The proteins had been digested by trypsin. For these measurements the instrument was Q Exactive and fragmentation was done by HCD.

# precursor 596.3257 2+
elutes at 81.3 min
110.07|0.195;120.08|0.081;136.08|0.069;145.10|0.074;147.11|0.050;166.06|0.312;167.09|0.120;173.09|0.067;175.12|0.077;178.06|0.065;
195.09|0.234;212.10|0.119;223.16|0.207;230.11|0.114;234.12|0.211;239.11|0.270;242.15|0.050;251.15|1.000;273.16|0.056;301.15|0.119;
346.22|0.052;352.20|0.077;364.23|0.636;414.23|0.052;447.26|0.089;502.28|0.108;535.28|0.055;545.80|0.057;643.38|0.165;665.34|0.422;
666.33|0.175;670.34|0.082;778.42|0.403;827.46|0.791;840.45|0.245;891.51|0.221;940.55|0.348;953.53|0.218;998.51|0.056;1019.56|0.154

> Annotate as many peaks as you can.
175.12 (y1), 502.28 (y5), 665.34 (y6), 778.42 (y7), 891.51 (y8), 1019.56 (y10), 173.09 (b2), 230.11 (b3), 301.15 (b4), 414.23 (b5), 212.10 (b3-H2O), 145.10 (a2), 273.16 (a4), 242.15 (int GAL), 136.08 (imm. Y)

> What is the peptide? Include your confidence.
ATGALLYNAAAR
ID confidence: 99%
Next best: n/a

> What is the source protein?
Glutamine--tRNA ligase (RCJMB04_22h1, Q5F3C0, Gallus gallus), residues 57 to 68; number of other genes with the same peptide: 1.

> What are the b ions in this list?
b2, b3, b4 and b5.